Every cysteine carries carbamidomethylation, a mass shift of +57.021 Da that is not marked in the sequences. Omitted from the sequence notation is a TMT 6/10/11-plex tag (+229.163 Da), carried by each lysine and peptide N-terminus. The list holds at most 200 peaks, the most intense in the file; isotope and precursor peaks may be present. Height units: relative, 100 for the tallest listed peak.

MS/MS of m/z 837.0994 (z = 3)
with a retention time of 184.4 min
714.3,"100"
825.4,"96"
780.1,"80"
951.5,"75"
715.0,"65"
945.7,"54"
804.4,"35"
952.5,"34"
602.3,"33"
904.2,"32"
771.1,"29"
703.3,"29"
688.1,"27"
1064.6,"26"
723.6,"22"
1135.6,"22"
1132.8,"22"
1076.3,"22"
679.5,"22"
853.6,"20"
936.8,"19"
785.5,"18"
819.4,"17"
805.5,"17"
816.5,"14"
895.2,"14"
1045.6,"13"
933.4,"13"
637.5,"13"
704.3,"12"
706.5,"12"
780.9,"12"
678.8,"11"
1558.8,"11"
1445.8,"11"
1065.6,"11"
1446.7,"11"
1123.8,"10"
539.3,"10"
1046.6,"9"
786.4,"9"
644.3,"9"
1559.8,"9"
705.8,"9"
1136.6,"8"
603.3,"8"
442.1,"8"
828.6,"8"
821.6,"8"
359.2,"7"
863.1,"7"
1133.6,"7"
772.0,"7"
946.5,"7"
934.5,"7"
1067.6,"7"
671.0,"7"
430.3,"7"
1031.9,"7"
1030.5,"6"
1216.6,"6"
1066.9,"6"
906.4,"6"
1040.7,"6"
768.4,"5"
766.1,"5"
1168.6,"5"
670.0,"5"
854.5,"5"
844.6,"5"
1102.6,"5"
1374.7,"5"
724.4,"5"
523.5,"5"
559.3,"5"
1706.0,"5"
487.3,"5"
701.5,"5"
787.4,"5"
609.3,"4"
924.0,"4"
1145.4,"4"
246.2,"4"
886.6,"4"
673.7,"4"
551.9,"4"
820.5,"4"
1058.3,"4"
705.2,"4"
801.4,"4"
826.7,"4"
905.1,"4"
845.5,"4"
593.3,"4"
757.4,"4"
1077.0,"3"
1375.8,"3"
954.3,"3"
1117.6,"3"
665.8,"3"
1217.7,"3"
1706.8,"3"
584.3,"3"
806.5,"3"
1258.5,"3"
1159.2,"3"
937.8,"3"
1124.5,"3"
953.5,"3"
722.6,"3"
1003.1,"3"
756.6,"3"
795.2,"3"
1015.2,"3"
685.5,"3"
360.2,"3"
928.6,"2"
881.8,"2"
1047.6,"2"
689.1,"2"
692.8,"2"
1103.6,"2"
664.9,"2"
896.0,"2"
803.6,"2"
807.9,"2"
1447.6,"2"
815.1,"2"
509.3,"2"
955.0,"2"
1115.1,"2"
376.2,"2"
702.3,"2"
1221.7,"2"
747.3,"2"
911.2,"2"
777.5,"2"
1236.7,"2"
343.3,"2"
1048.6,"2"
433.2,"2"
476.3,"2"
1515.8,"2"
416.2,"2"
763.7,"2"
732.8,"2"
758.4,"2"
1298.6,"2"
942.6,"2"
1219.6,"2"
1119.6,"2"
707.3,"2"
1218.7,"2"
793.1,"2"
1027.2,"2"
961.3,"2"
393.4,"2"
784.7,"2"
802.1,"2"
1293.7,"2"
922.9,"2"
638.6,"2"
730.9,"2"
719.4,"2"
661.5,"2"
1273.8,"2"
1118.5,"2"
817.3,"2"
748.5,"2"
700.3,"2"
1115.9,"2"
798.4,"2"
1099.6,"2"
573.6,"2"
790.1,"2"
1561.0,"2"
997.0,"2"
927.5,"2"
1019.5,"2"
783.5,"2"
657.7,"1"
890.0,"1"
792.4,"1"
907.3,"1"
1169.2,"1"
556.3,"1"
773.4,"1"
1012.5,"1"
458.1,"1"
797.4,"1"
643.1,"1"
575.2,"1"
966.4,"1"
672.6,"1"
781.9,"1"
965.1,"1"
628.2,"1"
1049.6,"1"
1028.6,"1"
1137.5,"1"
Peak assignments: 246.2 y2 +AR, 359.2 y3 +I, 430.3 y4 +A, 487.3 y5 +G, 602.3 y6 +N[Deamidated], 703.3 y7 +T, 804.4 y8 +T, 951.5 y9 +F, 1064.6 y10 +I, 1135.6 y11 +A, 1236.7 y12 +T, 343.3 b1 +I, 785.5 b5, 1045.6 b7 +PY, 1102.6 b8 +G, 1216.6 b9 +N, 637.5 b10^2+ +G, 1374.7 b11 +T, 688.1 b11^2+, 1445.8 b12 +A, 723.6 b12^2+, 1558.8 b13 +I, 780.1 b13^2+, 1706.0 b14 +F, 853.6 b14^2+, 904.2 b15^2+ +T, 1076.3 b19^2+, 1132.8 b20^2+ +I, 584.3 y6-H2O, 933.4 y9-H2O, 539.3 b3-NH3, 768.4 b5-NH3, 678.8 b11-H2O^2+, 714.3 b12-H2O^2+, 771.1 b13-H2O^2+, 895.2 b15-H2O^2+, 945.7 b16-H2O^2+, 1123.8 b20-H2O^2+, 360.2 y3 isotope, 603.3 y6 isotope, 805.5 y8 isotope, 952.5 y9 isotope, 1046.6 b7 isotope, 1065.6 y10 isotope, 1103.6 b8 isotope, 1136.6 y11 isotope, 1217.7 b9 isotope, 1375.8 b11 isotope, 1446.7 b12 isotope, 1559.8 b13 isotope
First choice: IVNDNPYGNGTAIFTTN[Deamidated]GAIAR
Conf.: 98%
Modified residues: deamidation on N17; Calculated mass: 2508.2812 Da; Precursor mass error: -1.9 ppm; Intensity explained: 57%; Cleavages seen: 16 of 21; Order taken from the database: V2-N5, P6-Y7, A21-R22

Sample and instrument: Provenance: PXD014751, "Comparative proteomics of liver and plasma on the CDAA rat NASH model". Biological source: Rattus norvegicus. Sample conditions: strain: Han Wistar (RjHan:WI); time: 12 weeks on diet; diet: CDAA and CSAA animals mixed in one TMT plex. Peptides were produced with trypsin as the protease. MS instrument: Orbitrap Fusion Lumos | fragmentation: CID. Low-resolution MS/MS; allow 0.5 m/z on fragment masses.